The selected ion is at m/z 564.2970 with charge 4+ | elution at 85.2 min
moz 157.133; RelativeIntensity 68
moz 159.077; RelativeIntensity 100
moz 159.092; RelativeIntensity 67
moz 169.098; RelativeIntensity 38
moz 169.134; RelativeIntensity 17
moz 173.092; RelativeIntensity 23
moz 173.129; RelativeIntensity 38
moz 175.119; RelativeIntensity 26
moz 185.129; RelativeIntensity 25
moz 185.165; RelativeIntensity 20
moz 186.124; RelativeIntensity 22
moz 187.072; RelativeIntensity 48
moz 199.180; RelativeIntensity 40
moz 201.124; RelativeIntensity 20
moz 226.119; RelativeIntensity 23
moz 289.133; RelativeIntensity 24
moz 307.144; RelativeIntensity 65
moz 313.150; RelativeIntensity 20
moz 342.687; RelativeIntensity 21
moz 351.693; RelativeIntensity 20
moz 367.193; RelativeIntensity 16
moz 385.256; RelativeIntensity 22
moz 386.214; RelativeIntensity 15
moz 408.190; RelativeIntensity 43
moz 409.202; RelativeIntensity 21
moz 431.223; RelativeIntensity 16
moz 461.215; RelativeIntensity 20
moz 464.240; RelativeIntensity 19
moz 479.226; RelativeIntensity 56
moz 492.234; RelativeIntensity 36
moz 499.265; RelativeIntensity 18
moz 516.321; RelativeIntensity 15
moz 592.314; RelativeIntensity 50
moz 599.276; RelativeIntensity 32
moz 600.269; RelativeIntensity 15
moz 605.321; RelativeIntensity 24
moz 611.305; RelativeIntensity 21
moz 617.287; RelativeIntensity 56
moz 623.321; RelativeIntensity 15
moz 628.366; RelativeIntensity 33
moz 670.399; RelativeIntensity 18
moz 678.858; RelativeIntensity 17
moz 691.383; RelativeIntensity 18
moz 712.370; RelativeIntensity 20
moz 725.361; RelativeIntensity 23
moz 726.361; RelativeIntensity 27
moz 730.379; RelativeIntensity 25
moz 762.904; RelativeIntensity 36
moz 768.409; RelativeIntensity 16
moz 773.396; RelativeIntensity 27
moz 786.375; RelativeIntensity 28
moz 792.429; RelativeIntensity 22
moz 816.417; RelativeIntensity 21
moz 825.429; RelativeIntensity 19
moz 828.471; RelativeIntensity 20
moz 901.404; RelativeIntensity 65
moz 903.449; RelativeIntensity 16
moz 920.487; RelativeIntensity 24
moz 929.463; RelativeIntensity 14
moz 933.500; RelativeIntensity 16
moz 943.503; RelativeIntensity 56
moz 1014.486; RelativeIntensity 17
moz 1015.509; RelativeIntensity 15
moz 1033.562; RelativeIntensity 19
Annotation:
307.144: y2 +C[+57.0215]K
408.190: y3 +T
479.226: y4 +A
592.314: y5 +I
691.383: y6 +V
792.429: y7 +T
920.487: y8 +Q
1033.562: y9 +I
678.858: y11 2+ +WH
762.904: y13 2+ +PA
187.072: b2 +DA
617.287: b6
730.379: b7 +I
611.305: b11 2+
289.133: y2-H2O
461.215: y4-H2O
903.449: y8-NH3
599.276: b6-H2O
600.269: b6-NH3
712.370: b7-H2O
773.396: b14-H2O 2+
159.077: a2
157.133: internal-IA-CO
169.098: internal-PA
173.092: internal-AT
173.129: internal-TV-CO
185.129: internal-IA
201.124: internal-TV
431.223: internal-SGK[+57.0215]T
492.234: internal-PAWH
605.321: internal-PAWHI
159.092: Imm-W
Best candidate: DASGK[+57.0215]TIPAWHIQTVIATC[+57.0215]K
Reliability: 0.65

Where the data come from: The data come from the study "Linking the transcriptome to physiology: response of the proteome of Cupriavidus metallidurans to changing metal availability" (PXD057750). The sample under study is from Cupriavidus metallidurans CH34. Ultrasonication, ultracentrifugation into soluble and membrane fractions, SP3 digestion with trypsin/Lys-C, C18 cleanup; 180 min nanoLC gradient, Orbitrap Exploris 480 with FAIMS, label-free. Sample conditions: medium: Tris-buffered mineral salt medium with sodium gluconate. The peptides result from digestion with trypsin. The instrument in this experiment was Orbitrap Exploris 480; ions were fragmented by HCD.